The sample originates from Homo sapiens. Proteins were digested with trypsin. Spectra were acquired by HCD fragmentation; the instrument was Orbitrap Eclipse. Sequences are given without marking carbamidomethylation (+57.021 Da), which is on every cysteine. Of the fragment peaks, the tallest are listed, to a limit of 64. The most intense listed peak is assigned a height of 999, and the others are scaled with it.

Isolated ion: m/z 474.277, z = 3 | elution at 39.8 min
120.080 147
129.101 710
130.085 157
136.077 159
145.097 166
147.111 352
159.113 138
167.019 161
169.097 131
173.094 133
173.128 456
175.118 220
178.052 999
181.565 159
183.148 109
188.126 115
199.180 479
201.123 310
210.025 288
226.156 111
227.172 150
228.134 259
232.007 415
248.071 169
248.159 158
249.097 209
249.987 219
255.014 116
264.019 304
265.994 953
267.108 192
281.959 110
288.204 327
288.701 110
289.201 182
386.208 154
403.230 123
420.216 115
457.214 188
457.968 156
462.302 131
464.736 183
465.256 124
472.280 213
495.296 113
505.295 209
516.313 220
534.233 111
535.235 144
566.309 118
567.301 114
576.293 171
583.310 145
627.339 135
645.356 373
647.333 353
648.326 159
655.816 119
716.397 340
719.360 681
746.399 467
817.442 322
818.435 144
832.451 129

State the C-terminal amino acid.
Lysine (K)

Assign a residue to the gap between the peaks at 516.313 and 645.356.
Between the peaks lies a gap of 129.043, matching glutamate (E), for which the residue mass is 129.043.

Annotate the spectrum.
y1 at 147.111; y3 at 403.230; y4 at 516.313; y5 at 645.356; y6 at 716.397; y7 at 817.442; b2 at 226.156; y1-H2O at 129.101; y1-NH3 at 130.085; y3-NH3 at 386.208; y5-H2O at 627.339; y9-H2O++ at 505.295

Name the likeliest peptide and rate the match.
PKPAPLTAEIQQK
Probability: 0.99
Runners-up: none close